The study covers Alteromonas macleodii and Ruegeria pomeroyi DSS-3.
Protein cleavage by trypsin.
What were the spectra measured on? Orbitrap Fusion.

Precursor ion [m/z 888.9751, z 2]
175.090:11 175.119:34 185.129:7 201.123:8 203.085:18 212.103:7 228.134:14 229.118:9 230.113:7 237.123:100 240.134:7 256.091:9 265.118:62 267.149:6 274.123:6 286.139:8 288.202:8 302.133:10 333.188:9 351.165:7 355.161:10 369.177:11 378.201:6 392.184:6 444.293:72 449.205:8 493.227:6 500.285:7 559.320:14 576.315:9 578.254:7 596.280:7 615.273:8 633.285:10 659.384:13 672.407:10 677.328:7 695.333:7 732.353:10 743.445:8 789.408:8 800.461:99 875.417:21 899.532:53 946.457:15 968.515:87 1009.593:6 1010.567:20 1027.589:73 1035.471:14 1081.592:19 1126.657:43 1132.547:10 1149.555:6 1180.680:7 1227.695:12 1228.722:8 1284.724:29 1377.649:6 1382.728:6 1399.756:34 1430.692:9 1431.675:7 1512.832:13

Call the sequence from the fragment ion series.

The neutral mass is 1775.936 Da for the 2+ precursor at m/z 888.9751.

y ladder from the C-terminus, baseline water + proton = 19.018:
y1 175.119: +156.101 = R
y2 288.202: +113.083 = L/I
y 444.293: +156.091 = a gap, perhaps R, or G + V
y 559.320: +115.027 = D
y 672.407: +113.087 = L/I
y 743.445: +71.038 = A
y 800.461: +57.016 = G
y 899.532: +99.071 = V
y 1027.589: +128.057 = Q
y 1126.657: +99.068 = V
y 1227.695: +101.038 = T
y 1284.724: +57.029 = G
y 1399.756: +115.032 = D
y 1512.832: +113.076 = L/I
Step from the last y ion to MH+: 264.11 = a gap, perhaps T + Y

b-ion ladder, read starting at the N-terminus, from a single proton (1.007):
b2 265.118: +264.111 = a gap, perhaps T + Y
b3 378.201: +113.083 = L/I
b4 493.227: +115.026 = D

Putting the steps together: [gap 264.111]LDGTVQVGALD[gap 156.091]LR. This is not a full sequence. L = Leu or Ile.

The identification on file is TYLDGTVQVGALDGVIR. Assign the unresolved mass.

- TY: calculated 264.111, observed 264.111
- GV: calculated 156.090, observed 156.091
Peptide mass: 1775.942 Da (calculated).

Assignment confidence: very strong
Annotated peaks:
y1 175.119
y2 288.202
y4 444.293
y5 559.320
y6 672.407
y7 743.445
y8 800.461
y9 899.532
y10 1027.589
y11 1126.657
y12 1227.695
y13 1284.724
y14 1399.756
y15 1512.832
b2 265.118
b3 378.201
b4 493.227
y10-NH3 1010.567
y14-NH3 1382.728
b6-H2O 633.285
b7-H2O 732.353
a2 237.123
internal AL 185.129
internal TV 201.123
internal VQ 228.134
internal LD 229.118
internal LDG 286.139
internal YLD 392.184
internal YLDG 449.205
Probable second peptide in the scan: MAASAADVINLDLEDSVAPSDKDSAR, charge 3, m/z 887.76; its peaks: b2 203.085, b3 274.123, y3 333.188, y8 875.417, y9 946.457